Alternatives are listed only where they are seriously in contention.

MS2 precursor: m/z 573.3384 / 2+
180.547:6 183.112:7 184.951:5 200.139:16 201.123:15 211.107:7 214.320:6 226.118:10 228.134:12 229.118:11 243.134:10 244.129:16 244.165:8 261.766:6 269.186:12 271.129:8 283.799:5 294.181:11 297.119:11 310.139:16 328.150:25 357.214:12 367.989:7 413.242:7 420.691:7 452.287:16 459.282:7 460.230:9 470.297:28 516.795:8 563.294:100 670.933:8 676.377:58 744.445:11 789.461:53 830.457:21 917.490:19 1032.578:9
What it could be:
#1 LDKLLPYQR	0.99
Molecular formula: C53H88N14O14
Monoisotopic mass: 1144.6604 Da
Precursor error: +1.6 ppm
Matched intensity: 57%
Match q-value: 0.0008
Protein's organism: Chlorobaculum tepidum
Order not shown by the fragments: P6-R9
Ion assignments: 563.29 y4, 676.38 y5, 789.46 y6, 470.30 b4, 452.29 b4-H2O, 244.13 internal-DK, 201.12 a2, 357.21 b3, 229.12 b2, 1032.58 y8, 516.80 y8^2, 211.11 b2-H2O, 459.28 y7^2

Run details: Material from Chlorobaculum tepidum TLS was analysed. Conditions of this sample: material: whole cell lysate; time: 40 hours post incubation. Digested with trypsin. Precursor fragmentation: HCD.